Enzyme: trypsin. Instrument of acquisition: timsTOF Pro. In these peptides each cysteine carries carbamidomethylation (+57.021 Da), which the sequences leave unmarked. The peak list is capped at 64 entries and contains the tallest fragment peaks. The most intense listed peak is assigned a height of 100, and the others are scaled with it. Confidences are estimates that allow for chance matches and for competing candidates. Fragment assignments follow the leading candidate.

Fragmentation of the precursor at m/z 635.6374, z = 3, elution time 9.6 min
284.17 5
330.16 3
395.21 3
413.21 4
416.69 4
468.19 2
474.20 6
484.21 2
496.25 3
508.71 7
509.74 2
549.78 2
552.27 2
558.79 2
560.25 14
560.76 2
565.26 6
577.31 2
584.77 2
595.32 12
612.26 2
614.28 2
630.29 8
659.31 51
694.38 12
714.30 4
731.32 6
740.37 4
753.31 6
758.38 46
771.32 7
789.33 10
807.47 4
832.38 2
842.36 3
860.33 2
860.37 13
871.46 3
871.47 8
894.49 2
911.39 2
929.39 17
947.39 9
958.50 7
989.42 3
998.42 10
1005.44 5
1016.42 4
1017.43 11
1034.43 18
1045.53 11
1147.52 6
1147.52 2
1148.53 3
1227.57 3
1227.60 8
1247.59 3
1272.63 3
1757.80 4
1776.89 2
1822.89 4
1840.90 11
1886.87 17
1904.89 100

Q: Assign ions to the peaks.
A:
* 284.17 = y2
* 330.16 = y5++
* 395.21 = y3-H2O
* 413.21 = y3
* 474.20 = b9++
* 484.21 = b4-H2O
* 496.25 = y4-CH4SO
* 508.71 = b10-H2O++
* 549.78 = y10-H2O++
* 558.79 = y10++
* 560.25 = y4
* 565.26 = b11-H2O++
* 595.32 = y5-CH4SO
* 659.31 = y5
* 694.38 = y6-CH4SO
* 714.30 = b6-H2O
* 740.37 = y6-H2O
* 758.38 = y6
* 771.32 = b7-H2O
* 789.33 = b7
* 807.47 = y7-CH4SO
* 832.38 = a8
* 842.36 = b8-H2O
* 860.37 = b8
* 871.47 = y7
* 894.49 = y8-CH4SO
* 929.39 = b9-H2O
* 947.39 = b9
* 958.50 = y8
* 1016.42 = b10-H2O
* 1034.43 = b10
* 1045.53 = y9
* 1147.52 = b11
* 1148.53 = b11 isotope
* 1904.89 = precursor

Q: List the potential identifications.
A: ETDRETGASSLVVM[Oxidation]EHK
Confidence: almost certain, 99%
Alternative assignments: none close

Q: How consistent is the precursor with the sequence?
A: The theoretical value, m/z 635.6388, yields a relative error of -2.2 ppm.

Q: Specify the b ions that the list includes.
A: b7, b8, b9, b10 and b11.